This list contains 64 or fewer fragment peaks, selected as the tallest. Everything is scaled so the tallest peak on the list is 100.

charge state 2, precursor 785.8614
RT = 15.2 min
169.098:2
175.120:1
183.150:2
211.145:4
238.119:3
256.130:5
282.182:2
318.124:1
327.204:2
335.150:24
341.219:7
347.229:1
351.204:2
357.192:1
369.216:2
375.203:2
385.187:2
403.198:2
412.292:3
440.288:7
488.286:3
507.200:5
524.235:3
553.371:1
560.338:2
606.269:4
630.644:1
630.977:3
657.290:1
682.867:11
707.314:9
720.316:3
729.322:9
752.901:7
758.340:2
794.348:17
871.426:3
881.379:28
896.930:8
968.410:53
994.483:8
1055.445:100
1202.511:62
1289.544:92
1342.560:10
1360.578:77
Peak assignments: 169.10 (int. PA) | 175.12 (y1) | 183.15 (a2) | 211.15 (b2) | 238.12 (int. PAS-H2O) | 256.13 (int. PAS) | 282.18 (b3) | 318.12 (y2-NH3) | 335.15 (y2) | 341.22 (a4) | 351.20 (b4-H2O) | 369.22 (b4) | 403.20 (int. PASF) | 507.20 (y4) | 606.27 (y5) | 707.31 (y6) | 720.32 (y14-H2O^2+) | 729.32 (y14^2+) | 794.35 (y7) | 881.38 (y8) | 968.41 (y9) | 1055.45 (y10) | 1202.51 (y11) | 1289.54 (y12) | 1342.56 (y13-H2O) | 1360.58 (y13)
Potential peptides:
- LPASFSSSSTVGDC(+57.02)R	confident
PTMs: carbamidomethylation on C14 | Formula: C64H103N19O25S | Calculated monoisotopic mass: 1569.7093 Da | Error: -0.7 ppm | Backbone bonds with an ion: 13 of 14 | Neutral mass: 1569.708 Da | Stretches of unproven order: G12-D13

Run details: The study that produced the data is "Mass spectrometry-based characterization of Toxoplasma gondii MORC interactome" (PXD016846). Organisms in this study: Toxoplasma gondii RH and Toxoplasma gondii PRU. Anti-FLAG M2 affinity purification of HA-Flag-MORC from parasite extracts, FLAG peptide elution, optional Superose 6 size exclusion, gel bands excised, in-gel trypsin digestion, nanoLC C18 25-min gradient, Orbitrap Velos Pro (RH) or Q Exactive Plus (Pru) MS/MS. Digestion enzyme: trypsin.